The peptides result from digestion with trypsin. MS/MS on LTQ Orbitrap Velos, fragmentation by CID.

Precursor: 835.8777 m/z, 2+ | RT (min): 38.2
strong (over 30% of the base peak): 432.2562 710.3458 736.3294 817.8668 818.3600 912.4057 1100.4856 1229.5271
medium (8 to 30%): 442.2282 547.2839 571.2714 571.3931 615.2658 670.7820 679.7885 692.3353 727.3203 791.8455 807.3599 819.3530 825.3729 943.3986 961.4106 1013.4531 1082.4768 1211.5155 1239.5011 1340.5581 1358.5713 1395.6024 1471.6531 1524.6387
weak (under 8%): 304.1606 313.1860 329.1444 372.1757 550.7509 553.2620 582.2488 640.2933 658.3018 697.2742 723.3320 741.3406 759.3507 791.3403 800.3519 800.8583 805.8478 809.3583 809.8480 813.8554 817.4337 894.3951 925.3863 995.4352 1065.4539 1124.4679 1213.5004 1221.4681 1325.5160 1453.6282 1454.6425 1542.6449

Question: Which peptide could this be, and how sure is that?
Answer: {"AQIEESTSDYDREK": "99%"}

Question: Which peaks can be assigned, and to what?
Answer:
m/z 313.1860: b3+
m/z 372.1757: internal IEE
m/z 432.2562: y3+
m/z 442.2282: b4+
m/z 547.2839: y4+
m/z 550.7509: y9++
m/z 553.2620: b5-H2O+
m/z 571.2714: b5+
m/z 615.2658: y10++
m/z 640.2933: b6-H2O+
m/z 658.3018: b6+
m/z 670.7820: y11-H2O++
m/z 679.7885: y11++
m/z 692.3353: y5-H2O+
m/z 710.3458: y5+
m/z 727.3203: y12-H2O++
m/z 736.3294: y12++
m/z 741.3406: b7-H2O+
m/z 759.3507: b7+
m/z 791.8455: y13-NH3++
m/z 800.3519: y13++
m/z 800.8583: y13++ 13C
m/z 807.3599: y6-H2O+
m/z 825.3729: y6+
m/z 894.3951: y7-H2O+
m/z 912.4057: y7+
m/z 943.3986: b9-H2O+
m/z 961.4106: b9+
m/z 995.4352: y8-H2O+
m/z 1013.4531: y8+
m/z 1082.4768: y9-H2O+
m/z 1100.4856: y9+
m/z 1124.4679: b10+
m/z 1211.5155: y10-H2O+
m/z 1229.5271: y10+
m/z 1239.5011: b11+
m/z 1340.5581: y11-H2O+
m/z 1358.5713: y11+
m/z 1395.6024: b12+
m/z 1471.6531: y12+
m/z 1524.6387: b13+

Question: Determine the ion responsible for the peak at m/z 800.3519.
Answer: The peak at m/z 800.3519 comes from y13++, that is, the last 13 residues (QIEESTSDYDREK), charge 2+.

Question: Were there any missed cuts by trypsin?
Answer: 1 found, after R12.

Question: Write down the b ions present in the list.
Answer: b3, b4, b5, b6, b7, b9, b10, b11, b12 and b13.